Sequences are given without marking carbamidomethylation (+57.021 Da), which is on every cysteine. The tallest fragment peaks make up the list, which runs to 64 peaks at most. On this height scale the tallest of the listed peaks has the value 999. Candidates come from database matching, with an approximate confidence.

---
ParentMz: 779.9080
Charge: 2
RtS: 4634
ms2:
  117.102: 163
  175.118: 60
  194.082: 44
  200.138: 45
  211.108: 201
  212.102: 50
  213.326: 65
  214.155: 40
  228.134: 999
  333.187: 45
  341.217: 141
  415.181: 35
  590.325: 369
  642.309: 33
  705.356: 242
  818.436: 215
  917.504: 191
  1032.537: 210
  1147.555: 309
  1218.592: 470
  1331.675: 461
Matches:
#1 VQIADDVIDGSISAR	90%
PTMs: none
Stretches of unproven order: V1-Q2, G10-I12, S13-A14
Annotation:
228.134  b2
1218.592  y12
1331.675  y13
590.325  y6
1147.555  y11
705.356  y7
818.436  y8
1032.537  y10
211.108  b2-17
917.504  y9
341.217  b3
175.118  y1
333.187  y3
200.138  a2
415.181  internal IADD
642.309  b6

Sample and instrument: The biological material was derived from Microbacterium sp. Recorded for this sample: strain: Viu2A. Cleavage enzyme: trypsin. Instrument of acquisition: Q Exactive HF.